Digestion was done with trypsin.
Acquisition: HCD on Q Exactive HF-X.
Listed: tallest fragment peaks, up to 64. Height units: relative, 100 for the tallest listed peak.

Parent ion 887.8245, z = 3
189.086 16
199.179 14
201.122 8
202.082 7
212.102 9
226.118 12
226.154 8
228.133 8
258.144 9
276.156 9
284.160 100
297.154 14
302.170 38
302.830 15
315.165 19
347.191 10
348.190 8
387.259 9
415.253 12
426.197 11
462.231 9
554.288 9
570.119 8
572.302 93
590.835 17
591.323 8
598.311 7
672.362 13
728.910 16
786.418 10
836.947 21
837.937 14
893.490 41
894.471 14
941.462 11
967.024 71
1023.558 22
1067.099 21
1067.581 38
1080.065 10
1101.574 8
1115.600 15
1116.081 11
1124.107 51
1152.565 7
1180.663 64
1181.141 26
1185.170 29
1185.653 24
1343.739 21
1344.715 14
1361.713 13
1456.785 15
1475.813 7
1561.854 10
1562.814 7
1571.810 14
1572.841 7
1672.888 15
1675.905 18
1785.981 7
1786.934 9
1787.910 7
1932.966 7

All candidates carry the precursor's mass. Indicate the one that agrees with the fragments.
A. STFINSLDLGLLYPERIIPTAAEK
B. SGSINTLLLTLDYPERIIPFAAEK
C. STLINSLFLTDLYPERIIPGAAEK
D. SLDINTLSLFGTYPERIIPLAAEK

Choice C, STLINSLFLTDLYPERIIPGAAEK. Looking at matched b and y ions, we get 5 for A, 2 for B, 19 for C and 3 for D.

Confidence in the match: 99%
Assigned peaks: {"189.086": "b(2)", "201.122": "internal-SL", "202.082": "internal-NS", "226.118": "internal-PGA", "228.133": "internal-IN", "258.144": "y(2)-18", "276.156": "y(2)", "284.160": "b(3)-18", "297.154": "internal-PGAA", "302.170": "b(3)", "315.165": "internal-INS", "347.191": "y(3)", "348.190": "internal-SLF", "387.259": "a(4)", "415.253": "b(4)", "426.197": "internal-PGAAE", "462.231": "internal-NSLF", "554.288": "y(6)-18", "572.302": "y(6)", "590.835": "y(11)^2+", "598.311": "b(6)-18", "672.362": "y(12)^2+", "728.910": "y(13)^2+", "786.418": "y(14)^2+", "836.947": "y(15)^2+", "893.490": "y(16)^2+", "967.024": "y(17)^2+", "1023.558": "y(18)^2+", "1115.600": "y(20)-17^2+", "1124.107": "y(20)^2+", "1180.663": "y(11)", "1343.739": "y(12)", "1672.888": "y(15)", "1785.981": "y(16)"}